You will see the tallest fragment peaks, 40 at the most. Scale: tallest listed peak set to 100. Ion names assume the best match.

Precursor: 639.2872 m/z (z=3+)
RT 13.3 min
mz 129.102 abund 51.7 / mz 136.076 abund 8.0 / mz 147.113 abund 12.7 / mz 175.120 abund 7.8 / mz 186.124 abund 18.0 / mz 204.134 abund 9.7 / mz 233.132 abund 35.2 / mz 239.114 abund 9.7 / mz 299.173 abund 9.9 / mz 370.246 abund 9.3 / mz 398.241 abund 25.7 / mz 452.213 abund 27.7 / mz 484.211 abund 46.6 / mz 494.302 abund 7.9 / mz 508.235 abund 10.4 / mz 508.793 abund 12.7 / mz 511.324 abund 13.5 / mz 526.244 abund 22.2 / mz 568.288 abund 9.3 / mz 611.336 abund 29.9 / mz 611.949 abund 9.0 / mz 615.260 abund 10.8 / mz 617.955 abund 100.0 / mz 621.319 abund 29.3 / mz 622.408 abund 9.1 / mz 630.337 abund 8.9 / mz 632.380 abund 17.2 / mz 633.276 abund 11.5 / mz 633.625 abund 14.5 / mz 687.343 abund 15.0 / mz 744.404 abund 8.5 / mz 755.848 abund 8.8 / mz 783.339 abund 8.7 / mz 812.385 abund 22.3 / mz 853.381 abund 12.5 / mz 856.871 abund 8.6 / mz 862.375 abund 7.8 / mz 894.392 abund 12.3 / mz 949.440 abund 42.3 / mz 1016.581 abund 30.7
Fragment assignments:
ion	m/z
y1 +K	147.113
y2 +G	204.134
y8++	484.211
y10++ +FD	615.260
b7	687.343
b9 +FD	949.440
b14++	783.339
b15++ +M(ox)	856.871
y1-H2O	129.102
y2-H2O	186.124
y8-CH4SO++	452.213
p-CH4SO+++	617.955
Putative peptide: SSGIRADFDDREESM(ox)GK (highly likely)
Mods: oxidation on M15; Elemental formula: C76H122N24O32S; Monoisotopic mass: 1914.8378 Da; Mass error: +1.0 ppm; Matched intensity: 46%; Backbone bonds with an ion: 5 of 16; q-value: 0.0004; Taxon: Methanococcus maripaludis; Order not fixed by the main ion series: S1-D7, F8-D9, D10-S14

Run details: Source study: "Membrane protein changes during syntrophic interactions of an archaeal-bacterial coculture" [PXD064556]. Species in the dataset: Nitratidesulfovibrio vulgaris str. Hildenborough and Methanococcus maripaludis S2. The sample: treatment: monoculture; material: whole cells; medium: CCMA medium, anaerobic, 37 °C; time: stationary phase. Digestion protease: trypsin. Instrument: Orbitrap Exploris 480 (fragmentation by HCD).